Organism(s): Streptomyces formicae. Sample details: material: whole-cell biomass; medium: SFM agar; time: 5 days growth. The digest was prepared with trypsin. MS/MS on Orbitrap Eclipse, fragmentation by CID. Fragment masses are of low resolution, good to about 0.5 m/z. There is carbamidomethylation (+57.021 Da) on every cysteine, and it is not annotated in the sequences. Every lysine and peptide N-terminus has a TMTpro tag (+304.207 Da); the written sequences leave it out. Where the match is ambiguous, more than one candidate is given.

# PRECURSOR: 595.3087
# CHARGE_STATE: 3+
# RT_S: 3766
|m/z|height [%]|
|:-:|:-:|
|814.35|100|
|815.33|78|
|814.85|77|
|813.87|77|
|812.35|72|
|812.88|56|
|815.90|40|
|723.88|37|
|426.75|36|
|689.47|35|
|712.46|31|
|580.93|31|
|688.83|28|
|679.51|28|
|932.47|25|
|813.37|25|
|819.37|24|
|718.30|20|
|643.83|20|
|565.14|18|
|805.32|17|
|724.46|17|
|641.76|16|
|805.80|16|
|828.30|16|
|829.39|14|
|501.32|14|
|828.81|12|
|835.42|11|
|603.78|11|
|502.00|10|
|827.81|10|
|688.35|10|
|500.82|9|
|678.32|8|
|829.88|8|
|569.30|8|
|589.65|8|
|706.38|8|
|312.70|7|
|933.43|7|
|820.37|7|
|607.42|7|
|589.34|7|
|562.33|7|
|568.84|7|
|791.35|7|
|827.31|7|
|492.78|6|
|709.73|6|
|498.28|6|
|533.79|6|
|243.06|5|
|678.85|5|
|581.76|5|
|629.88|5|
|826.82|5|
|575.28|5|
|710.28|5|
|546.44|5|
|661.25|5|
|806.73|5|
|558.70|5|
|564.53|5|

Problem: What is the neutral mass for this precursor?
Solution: 1782.904 Da [(m/z − 1.00728) × 3].

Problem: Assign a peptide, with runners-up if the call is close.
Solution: YRVELTGYCYR [99%]

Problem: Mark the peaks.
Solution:
498.28: y3
661.25: y4
718.30: y5
819.37: y6
932.47: y7
580.93: y9 2+
312.70: b2 2+
426.75: b4 2+
533.79: b6 2+
562.33: b7 2+
643.83: b8 2+
723.88: b9 2+
805.32: b10 2+
607.42: b2-NH3
706.38: b3-NH3
835.42: b4-NH3
820.37: y6 isotope
933.43: y7 isotope

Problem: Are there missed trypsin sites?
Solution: Number missed: 1, directly after R2.

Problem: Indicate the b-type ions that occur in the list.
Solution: b2, b4, b6, b7, b8, b9 and b10.

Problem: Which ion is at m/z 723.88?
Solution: The signal at m/z 723.88 corresponds to b9 2+, namely the first 9 residues (YRVELTGYC), charge 2+.